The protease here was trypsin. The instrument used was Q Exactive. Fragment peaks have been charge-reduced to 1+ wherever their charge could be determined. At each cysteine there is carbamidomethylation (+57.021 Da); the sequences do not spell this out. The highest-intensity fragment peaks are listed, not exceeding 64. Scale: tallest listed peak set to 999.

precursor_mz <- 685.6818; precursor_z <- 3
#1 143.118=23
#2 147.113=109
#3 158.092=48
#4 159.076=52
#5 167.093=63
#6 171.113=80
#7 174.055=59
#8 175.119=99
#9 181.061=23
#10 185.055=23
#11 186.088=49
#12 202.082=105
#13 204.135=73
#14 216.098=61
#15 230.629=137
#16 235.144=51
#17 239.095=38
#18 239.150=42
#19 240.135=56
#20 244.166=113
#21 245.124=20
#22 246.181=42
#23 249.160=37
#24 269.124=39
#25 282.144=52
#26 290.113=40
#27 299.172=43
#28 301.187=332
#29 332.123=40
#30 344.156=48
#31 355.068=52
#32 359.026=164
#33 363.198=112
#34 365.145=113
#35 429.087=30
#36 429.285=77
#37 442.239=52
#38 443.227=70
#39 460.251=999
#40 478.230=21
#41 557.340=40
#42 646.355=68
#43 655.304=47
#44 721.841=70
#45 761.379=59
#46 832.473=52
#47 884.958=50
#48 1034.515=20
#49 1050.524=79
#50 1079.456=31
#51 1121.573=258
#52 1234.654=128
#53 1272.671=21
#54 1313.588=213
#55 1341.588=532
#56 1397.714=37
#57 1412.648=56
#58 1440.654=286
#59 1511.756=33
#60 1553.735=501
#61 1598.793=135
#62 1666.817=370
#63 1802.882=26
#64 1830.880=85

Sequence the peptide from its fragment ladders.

Precursor m/z 685.6818 at 3+ works out to 2054.024 Da neutral mass.

y ions in order from the C-terminus, measured from water plus a proton (19.018):
y1 147.113: +128.095 = K
y2 204.135: +57.022 = G
y3 301.187: +97.052 = P
y4 429.285: +128.098 = K
y5 557.340: +128.055 = Q
y7 832.473: +275.133 = maybe F + Q, or K + M(+15.99); order not shown
y(n) 1050.524: +218.051 = an unassigned stretch
y(n) 1121.573: +71.049 = A
y(n) 1234.654: +113.081 = L/I
y(n) 1397.714: +163.060 = Y
y(n) 1511.756: +114.042 = N
y(n) 1598.793: +87.037 = S
Step from the final y ion to the whole peptide (MH+): 456.24 = an unassigned stretch

b ions read from the N-terminal end; the starting point is a proton (1.007):
b2 159.076: +158.069 = maybe A + S, or G + T; order not shown
b4 344.156: +185.080 = maybe A + N, or G + Q; order not shown

From b 344.156, y 1598.793 and the neutral mass: 113.09 = L/I

Partial sequence: <158.069><185.080>LSNYLA<218.051><275.133>QKPGK. Any L could be I.

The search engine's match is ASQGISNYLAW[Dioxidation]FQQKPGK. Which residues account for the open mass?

158.069 Da is AS, whose residues add up to 158.069.
185.080 Da is QG, whose residues add up to 185.080.
218.051 Da is W[Dioxidation], whose residues add up to 218.069.
275.133 Da is FQ, whose residues add up to 275.127.
Whole peptide: calculated 2054.022 Da, measured 2054.024.

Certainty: 0.90
Peak identities:
147.113,y1
159.076,b2
204.135,y2
269.124,b3-H2O
299.172,internal QGI
301.187,y3
344.156,b4
365.145,internal SNY
429.285,y4
478.230,internal ISNY
557.340,y5
832.473,y7
884.958,y15(2+)
1050.524,y8
1121.573,y9
1234.654,y10
1397.714,y11
1511.756,y12
1598.793,y13